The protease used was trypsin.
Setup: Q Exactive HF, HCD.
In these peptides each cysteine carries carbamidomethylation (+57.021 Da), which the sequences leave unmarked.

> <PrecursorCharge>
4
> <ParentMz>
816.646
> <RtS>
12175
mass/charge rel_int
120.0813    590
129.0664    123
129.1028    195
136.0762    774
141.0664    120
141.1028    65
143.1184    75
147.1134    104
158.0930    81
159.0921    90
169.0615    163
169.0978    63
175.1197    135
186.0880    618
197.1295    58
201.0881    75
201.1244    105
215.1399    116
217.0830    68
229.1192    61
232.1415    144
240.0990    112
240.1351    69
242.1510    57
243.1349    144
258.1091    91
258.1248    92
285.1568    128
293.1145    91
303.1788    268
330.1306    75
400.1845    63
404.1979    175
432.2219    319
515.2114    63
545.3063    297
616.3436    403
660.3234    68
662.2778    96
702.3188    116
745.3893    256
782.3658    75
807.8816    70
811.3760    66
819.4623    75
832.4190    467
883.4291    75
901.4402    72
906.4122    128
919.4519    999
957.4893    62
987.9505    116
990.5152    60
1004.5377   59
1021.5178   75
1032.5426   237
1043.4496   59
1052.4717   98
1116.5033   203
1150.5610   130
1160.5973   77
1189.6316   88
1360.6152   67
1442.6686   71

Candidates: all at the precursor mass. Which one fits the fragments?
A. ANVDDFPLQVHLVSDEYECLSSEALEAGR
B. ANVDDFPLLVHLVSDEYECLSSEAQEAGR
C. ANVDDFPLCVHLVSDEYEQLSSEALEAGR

Pick C, ANVDDFPLCVHLVSDEYEQLSSEALEAGR. The matched b and y ions number 16 for A, 9 for B and 20 for C.

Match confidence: very high
Marked peaks: 120.0813 [imm(F)], 129.0664 [int AG], 136.0762 [imm(Y)], 158.0930 [a2], 169.0615 [b2-NH3], 175.1197 [y1], 186.0880 [b2], 201.0881 [int EA], 201.1244 [int LS], 215.1399 [int LE-CO], 217.0830 [int SE], 232.1415 [y2], 240.0990 [int EQ-H2O], 242.1510 [int QL], 243.1349 [int LE], 258.1091 [int EQ], 285.1568 [b3], 293.1145 [int EY], 303.1788 [y3], 330.1306 [int VDD], 400.1845 [b4], 432.2219 [y4], 515.2114 [b5], 545.3063 [y5], 616.3436 [y6], 662.2778 [b6], 745.3893 [y7], 782.3658 [y14-H2O^2], 832.4190 [y8], 901.4402 [y9-H2O], 906.4122 [b16^2], 919.4519 [y9], 987.9505 [b17^2], 1032.5426 [y10], 1052.4717 [b18^2], 1116.5033 [b19^2], 1160.5973 [y11]